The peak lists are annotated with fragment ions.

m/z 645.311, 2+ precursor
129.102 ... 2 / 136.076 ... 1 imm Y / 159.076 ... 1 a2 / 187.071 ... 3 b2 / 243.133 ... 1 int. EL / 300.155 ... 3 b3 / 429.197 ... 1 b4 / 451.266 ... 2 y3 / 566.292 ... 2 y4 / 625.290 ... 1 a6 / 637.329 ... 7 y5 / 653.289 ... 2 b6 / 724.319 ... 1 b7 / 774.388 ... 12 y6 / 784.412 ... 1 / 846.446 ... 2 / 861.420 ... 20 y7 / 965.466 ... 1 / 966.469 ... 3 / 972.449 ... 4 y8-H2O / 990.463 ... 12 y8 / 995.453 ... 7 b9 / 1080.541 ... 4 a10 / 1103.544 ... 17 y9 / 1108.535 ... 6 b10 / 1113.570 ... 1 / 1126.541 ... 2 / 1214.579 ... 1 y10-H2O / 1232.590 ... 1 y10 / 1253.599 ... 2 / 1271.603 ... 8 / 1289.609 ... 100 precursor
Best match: GELESHADRLY, almost certain
Chemical formula: C55H84N16O20 | Calculated monoisotopic mass: 1288.6048 Da | Intensity explained: 90% | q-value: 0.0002 | Protein's organism: Homo sapiens

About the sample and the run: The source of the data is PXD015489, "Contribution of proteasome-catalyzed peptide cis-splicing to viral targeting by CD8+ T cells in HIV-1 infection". The sample originates from Homo sapiens. The study asks whether proteasome-catalyzed peptide cis-splicing generates HLA class I-bound HIV-1 epitopes on infected cells. HLA-I peptides were immunoprecipitated from HIV-1-infected and uninfected human cell lines (C8166 T cells and CD4.221 single HLA allele transfectants) and sequenced de novo by LC-MS/MS to find spliced viral peptides. Measurement was carried out with no protease digestion. The spectra were recorded on Orbitrap Fusion Lumos.